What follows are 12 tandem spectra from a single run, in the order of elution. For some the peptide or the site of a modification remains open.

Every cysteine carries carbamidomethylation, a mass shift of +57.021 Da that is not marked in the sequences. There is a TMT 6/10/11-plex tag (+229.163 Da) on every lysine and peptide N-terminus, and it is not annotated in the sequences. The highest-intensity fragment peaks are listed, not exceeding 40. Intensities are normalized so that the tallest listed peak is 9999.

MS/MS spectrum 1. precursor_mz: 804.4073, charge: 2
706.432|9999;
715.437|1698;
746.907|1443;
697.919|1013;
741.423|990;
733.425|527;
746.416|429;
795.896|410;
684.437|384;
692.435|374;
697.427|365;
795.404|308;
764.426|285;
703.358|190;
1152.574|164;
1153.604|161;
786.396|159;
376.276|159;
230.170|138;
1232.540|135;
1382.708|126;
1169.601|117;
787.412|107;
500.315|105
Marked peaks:
376.276 → y1 +K
500.315 → b2 +NR
1232.540 → b7
795.404 → p-H2O 2+
795.896 → p-NH3 2+
230.170 → whole tag
Sequence: NRS(ph)RS(ph)LEK
Confidence: fairly high
Modifications: phosphorylation on S3 and phosphorylation on S5; Formula: C55[13C]8H114N18[15N]2O24P2; Explained intensity: 6%; Backbone bonds with an ion: 2 of 7; Precursor neutral mass: 1606.800 Da

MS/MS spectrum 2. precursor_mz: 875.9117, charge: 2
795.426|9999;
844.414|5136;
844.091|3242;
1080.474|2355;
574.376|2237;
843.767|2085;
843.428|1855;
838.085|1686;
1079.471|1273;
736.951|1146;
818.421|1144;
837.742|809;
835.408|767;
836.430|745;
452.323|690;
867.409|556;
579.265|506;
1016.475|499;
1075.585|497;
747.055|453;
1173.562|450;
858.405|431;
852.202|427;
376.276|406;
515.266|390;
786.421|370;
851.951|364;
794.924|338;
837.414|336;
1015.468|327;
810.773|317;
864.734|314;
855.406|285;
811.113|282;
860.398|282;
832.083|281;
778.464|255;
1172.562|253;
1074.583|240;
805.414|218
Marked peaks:
376.276 → y1 +K
574.376 → y3 +PT
1172.562 → y8
579.265 → b3 +M(ox)SD
1074.583 → y8-H3PO4
515.266 → b3-CH4SO
1079.471 → b8-H3PO4
867.409 → p-NH3 2+
Sequence: M(ox)SDSICGT(ph)PTK
Confidence: medium
Alternatives: M(ox)SDS(ph)ICGTPTK (very low)
Too few site-determining ions to place the modification firmly.
Precursor neutral mass: 1749.809 Da

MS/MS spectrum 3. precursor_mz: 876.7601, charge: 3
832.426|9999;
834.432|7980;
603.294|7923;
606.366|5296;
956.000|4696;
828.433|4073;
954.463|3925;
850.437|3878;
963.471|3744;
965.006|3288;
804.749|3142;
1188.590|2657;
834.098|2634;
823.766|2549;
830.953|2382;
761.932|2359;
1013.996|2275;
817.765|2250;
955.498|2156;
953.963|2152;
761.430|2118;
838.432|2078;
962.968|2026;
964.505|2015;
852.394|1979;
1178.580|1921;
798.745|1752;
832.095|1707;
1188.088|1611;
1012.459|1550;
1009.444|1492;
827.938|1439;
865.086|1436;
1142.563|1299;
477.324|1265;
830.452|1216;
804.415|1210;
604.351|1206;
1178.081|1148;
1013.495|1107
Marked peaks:
477.324 → y2 +KT
606.366 → y3 +E
850.437 → y5 +ED
604.351 → y6 2+ +K
761.430 → y9 2+ +NSI
1013.495 → y13 2+
603.294 → b4
832.426 → y5-H2O
964.505 → y13-H3PO4 2+
1009.444 → b8-H3PO4
962.968 → b14-H3PO4 2+
761.932 → y9 2+ M+1
963.471 → b14-H3PO4 2+ M+1
965.006 → y13-H3PO4 2+ M+1
1013.996 → y13 2+ M+1
Sequence: GSNDS(ph)YSSNSIKEDEKT
Confidence: low
Alternatives: GSNDSYS(ph)SNSIKEDEKT (very low); GSNDSYSS(ph)NSIKEDEKT (very low)
Too few site-determining ions to place the modification firmly.
Precursor neutral mass: 2627.258 Da

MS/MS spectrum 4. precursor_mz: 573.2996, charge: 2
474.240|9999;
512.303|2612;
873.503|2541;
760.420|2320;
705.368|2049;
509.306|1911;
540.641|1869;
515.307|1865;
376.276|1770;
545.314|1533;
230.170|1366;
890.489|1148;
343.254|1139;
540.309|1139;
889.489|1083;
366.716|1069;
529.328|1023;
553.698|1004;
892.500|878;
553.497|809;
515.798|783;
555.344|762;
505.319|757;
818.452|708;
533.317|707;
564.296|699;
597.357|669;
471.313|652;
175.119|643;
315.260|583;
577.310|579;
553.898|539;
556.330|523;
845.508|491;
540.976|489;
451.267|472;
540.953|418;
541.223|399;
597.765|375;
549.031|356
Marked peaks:
175.119 → y1 +R
451.267 → y3 +YI
343.254 → b1 +I
471.313 → b2 +Q
577.310 → y5-H3PO4
705.368 → y6-H3PO4
597.357 → b4-H3PO4
760.420 → b5-H3PO4
873.503 → b6-H3PO4
315.260 → a1
564.296 → p-H2O 2+
230.170 → whole tag
Sequence: IQGS(ph)YIR
Confidence: high
Modifications: phosphorylation on S4; Formula: C45[13C]4H82N12[15N]O16P; Explained intensity: 27%; Backbone bonds with an ion: 4 of 6; Precursor neutral mass: 1144.585 Da

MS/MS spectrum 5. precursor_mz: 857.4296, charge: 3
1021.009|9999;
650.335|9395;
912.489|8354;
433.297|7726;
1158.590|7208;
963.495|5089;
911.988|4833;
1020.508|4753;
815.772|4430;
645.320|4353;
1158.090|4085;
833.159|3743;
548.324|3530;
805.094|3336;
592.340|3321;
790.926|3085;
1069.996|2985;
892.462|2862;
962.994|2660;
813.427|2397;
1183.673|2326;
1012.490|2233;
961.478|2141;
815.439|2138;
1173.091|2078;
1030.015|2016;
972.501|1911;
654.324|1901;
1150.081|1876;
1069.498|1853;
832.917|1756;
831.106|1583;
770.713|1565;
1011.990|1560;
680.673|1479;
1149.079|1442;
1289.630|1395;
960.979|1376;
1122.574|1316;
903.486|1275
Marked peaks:
433.297 → y2 +GK
548.324 → y3 +D
1183.673 → y6 +YKD
592.340 → y6 2+
960.979 → y12 2+
650.335 → b4
892.462 → b6 +IE
1011.990 → b13 2+
1069.498 → b14 2+ +D
790.926 → y10-H3PO4 2+
911.988 → y12-H3PO4 2+
961.478 → b7-H3PO4
1289.630 → b10-H3PO4
645.320 → b10-H3PO4 2+
962.994 → b13-H3PO4 2+
1020.508 → b14-H3PO4 2+
912.489 → y12-H3PO4 2+ M+1
963.495 → b13-H3PO4 2+ M+1
1012.490 → b13 2+ M+1
1021.009 → b14-H3PO4 2+ M+1
1069.996 → b14 2+ M+1
Sequence: AYADIES(ph)RGDYKDDGK
Confidence: fairly high
Modifications: phosphorylation on S7; Formula: C100[13C]12H176N24[15N]3O39P; Explained intensity: 64%; Backbone bonds with an ion: 5 of 15; Precursor neutral mass: 2569.267 Da

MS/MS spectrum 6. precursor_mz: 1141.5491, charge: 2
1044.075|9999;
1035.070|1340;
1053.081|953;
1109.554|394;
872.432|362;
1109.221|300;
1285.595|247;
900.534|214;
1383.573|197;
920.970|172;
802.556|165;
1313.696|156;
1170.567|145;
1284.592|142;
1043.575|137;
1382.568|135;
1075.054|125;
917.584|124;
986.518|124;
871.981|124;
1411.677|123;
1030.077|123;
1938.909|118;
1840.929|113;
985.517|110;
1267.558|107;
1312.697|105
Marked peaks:
900.534 → y3 +S(ph)KK
872.432 → b6
985.517 → b7 +L
1382.568 → b10 +S(ph)DD
802.556 → y3-H3PO4
917.584 → y4-H3PO4
1312.697 → y7-H3PO4
1284.592 → b10-H3PO4
986.518 → b7 M+1
1313.696 → y7-H3PO4 M+1
1383.573 → b10 M+1
Sequence: DNINADLS(ph)DDS(ph)KK
Confidence: fairly high
Modifications: phosphorylation on S8 and phosphorylation on S11; Formula: C81[13C]12H157N20[15N]3O38P2; Explained intensity: 11%; Backbone bonds with an ion: 3 of 12; Precursor neutral mass: 2281.084 Da

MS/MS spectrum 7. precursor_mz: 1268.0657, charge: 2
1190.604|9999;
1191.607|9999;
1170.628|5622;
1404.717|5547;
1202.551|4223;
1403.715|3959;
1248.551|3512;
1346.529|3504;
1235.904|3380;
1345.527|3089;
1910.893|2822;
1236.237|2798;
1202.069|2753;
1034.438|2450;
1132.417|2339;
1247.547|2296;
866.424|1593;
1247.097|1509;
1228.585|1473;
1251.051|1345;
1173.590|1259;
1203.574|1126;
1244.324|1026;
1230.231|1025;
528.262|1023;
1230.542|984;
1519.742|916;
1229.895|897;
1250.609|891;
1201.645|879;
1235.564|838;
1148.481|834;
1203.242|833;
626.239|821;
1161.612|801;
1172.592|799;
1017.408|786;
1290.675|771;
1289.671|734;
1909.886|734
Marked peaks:
866.424 → y5
1190.604 → y8 +PNI
1289.671 → y9 +V
1403.715 → y10 +N
1909.886 → y14
626.239 → b3 +S(ph)ND
1132.417 → b7
1345.527 → b9 +NV
1172.592 → y8-H2O
528.262 → b3-H3PO4
1034.438 → b7-H3PO4
1148.481 → b8-H3PO4
1247.547 → b9-H3PO4
1191.607 → y8 M+1
1248.551 → b9-H3PO4 M+1
1290.675 → y9 M+1
1346.529 → b9 M+1
1404.717 → y10 M+1
Sequence: S(ph)NDNNYDNVPNICSNEK
Confidence: fairly high
Modifications: phosphorylation on S1; Formula: C95[13C]8H162N27[15N]2O41PS; Explained intensity: 59%; Backbone bonds with an ion: 5 of 16; Precursor neutral mass: 2534.117 Da

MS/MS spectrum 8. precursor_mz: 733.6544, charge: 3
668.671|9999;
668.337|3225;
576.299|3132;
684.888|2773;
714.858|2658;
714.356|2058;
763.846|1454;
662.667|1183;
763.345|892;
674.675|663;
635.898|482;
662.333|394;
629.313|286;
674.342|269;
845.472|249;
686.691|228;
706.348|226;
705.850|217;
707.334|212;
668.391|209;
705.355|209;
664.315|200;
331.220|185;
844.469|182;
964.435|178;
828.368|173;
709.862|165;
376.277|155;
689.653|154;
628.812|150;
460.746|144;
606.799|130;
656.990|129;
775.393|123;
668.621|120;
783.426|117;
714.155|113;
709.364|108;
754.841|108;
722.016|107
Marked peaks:
331.220 → y2 +RR
763.345 → y12 2+
714.356 → y12-H3PO4 2+
754.841 → y12-NH3 2+
576.299 → b3-H3PO4
714.858 → y12-H3PO4 2+ M+1
763.846 → y12 2+ M+1
Sequence: NYS(ph)PPNFSNES(ph)IERR
Confidence: low
Alternatives: NYS(ph)PPNFS(ph)NESIERR (very low)
Too few site-determining ions to place the modification firmly.
Precursor neutral mass: 2197.941 Da

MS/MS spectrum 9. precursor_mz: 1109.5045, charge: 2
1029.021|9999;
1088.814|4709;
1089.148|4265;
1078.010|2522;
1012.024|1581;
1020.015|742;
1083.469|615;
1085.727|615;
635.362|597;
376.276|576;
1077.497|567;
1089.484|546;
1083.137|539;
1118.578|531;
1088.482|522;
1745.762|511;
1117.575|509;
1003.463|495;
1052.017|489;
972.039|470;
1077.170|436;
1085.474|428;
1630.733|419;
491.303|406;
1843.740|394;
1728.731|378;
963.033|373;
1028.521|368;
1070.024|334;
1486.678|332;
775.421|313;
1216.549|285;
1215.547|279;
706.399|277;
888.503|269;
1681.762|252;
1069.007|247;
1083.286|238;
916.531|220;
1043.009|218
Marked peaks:
376.276 → y1 +K
491.303 → y2 +D
1003.463 → y6
635.362 → b3 +YLE
706.399 → b4 +A
1215.547 → b8
775.421 → b5-H3PO4
888.503 → b6-H3PO4
1117.575 → b8-H3PO4
1118.578 → b8-H3PO4 M+1
1216.549 → b8 M+1
Sequence: YLEAS(ph)INDYM(ox)SDDK
Confidence: fairly high
Modifications: phosphorylation on S5 and oxidation on M10; Formula: C87[13C]8H147N18[15N]2O36PS; Explained intensity: 12%; Backbone bonds with an ion: 5 of 13; Precursor neutral mass: 2216.994 Da

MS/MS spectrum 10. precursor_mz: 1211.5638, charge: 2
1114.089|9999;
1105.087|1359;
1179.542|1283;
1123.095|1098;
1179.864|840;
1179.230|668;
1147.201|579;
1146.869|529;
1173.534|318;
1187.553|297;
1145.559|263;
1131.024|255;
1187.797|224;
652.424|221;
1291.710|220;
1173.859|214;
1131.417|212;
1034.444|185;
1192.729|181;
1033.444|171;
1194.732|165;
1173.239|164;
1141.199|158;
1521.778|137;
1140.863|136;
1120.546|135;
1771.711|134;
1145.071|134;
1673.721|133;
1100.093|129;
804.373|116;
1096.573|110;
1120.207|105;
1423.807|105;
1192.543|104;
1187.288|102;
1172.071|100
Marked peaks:
652.424 → y3 +YLK
1291.710 → y6 +S(ph)KD
1131.417 → b7
804.373 → b5-H3PO4
1033.444 → b7-H3PO4
1034.444 → b7-H3PO4 M+1
Sequence: FNES(ph)DNDS(ph)KDYLK
Confidence: fairly high
Modifications: phosphorylation on S4 and phosphorylation on S8; Formula: C91[13C]12H161N20[15N]3O39P2; Explained intensity: 5%; Backbone bonds with an ion: 2 of 12; Precursor neutral mass: 2421.113 Da

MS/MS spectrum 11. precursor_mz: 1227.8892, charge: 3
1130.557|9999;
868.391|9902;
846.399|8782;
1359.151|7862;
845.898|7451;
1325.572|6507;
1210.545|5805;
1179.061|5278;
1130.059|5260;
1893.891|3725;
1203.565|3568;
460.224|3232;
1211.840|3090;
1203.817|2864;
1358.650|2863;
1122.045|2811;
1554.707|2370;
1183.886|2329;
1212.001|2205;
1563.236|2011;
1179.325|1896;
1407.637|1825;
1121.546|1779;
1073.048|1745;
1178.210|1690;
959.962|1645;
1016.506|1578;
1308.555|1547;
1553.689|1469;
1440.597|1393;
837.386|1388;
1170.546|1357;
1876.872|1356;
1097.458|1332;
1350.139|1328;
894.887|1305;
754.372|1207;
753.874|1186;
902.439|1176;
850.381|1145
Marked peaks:
868.391 → y7
1097.458 → y9 +ND
1210.545 → y10 +I
1325.572 → y11 +D
1440.597 → y12 +D
1553.689 → y13 +L
1893.891 → y16 +LNL
460.224 → b2 +DD
894.887 → b13 2+
1407.637 → b22 2+
850.381 → y7-H2O
1308.555 → y11-NH3
1876.872 → y16-NH3
845.898 → b13-H3PO4 2+
902.439 → b14-H3PO4 2+
1130.059 → b18-H3PO4 2+
1358.650 → b22-H3PO4 2+
846.399 → b13-H3PO4 2+ M+1
1130.557 → b18-H3PO4 2+ M+1
1359.151 → b22-H3PO4 2+ M+1
Sequence: DDSLS(ph)VFNRNESDLNLLDDINDSNTYNNR
Confidence: low
Alternatives: DDS(ph)LSVFNRNESDLNLLDDINDSNTYNNR (very low); DDSLSVFNRNES(ph)DLNLLDDINDSNTYNNR (very low)
Too few site-determining ions to place the modification firmly.
Precursor neutral mass: 3680.646 Da

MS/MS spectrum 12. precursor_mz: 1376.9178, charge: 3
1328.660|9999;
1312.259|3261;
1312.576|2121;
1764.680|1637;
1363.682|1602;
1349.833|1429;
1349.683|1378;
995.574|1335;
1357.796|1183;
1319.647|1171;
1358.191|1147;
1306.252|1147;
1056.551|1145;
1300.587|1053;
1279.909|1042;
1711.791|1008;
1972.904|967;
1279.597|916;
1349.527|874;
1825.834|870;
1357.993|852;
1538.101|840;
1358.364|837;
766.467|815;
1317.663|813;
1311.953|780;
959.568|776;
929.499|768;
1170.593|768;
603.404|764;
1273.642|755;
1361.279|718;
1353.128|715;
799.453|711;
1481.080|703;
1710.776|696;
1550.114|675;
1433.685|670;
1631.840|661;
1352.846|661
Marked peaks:
603.404 → y3 +LNK
766.467 → y4 +Y
995.574 → y6 +TQ
799.453 → b5
1056.551 → b7 +EQ
1170.593 → b8 +N
1317.663 → b9 +F
1710.776 → b12 +DDY
1711.791 → b12 M+1
Sequence: LENNVEQNFDDYNFYS(ph)S(ph)EEEDYTQYLNK
Confidence: medium
Alternatives: LENNVEQNFDDYNFY(ph)SS(ph)EEEDYTQYLNK (very low); LENNVEQNFDDYNFY(ph)S(ph)SEEEDYTQYLNK (very low)
Too few site-determining ions to place the modification firmly.
Precursor neutral mass: 4127.732 Da

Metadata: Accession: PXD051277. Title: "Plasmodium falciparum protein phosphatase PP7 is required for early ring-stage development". The origin of the sample is Plasmodium falciparum 3D7. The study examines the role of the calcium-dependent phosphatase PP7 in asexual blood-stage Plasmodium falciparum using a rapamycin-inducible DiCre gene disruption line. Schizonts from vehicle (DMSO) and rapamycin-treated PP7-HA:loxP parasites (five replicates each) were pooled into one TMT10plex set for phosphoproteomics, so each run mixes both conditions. Sample details: strain: 3D7 DiCre PP7-HA:loxP; material: schizonts (saponin-lysed parasite pellet); medium: RPMI 1640 with Albumax II in human erythrocytes; extract: SMOAC phosphopeptide enrichment, basic reversed-phase fractionation; tmt channels: vehicle (DMSO) vs rapamycin-induced PP7 disruption, 5 each; fraction: fraction 4. Digestion was done with trypsin. Fragment spectra were generated by CID and measured on Orbitrap Eclipse.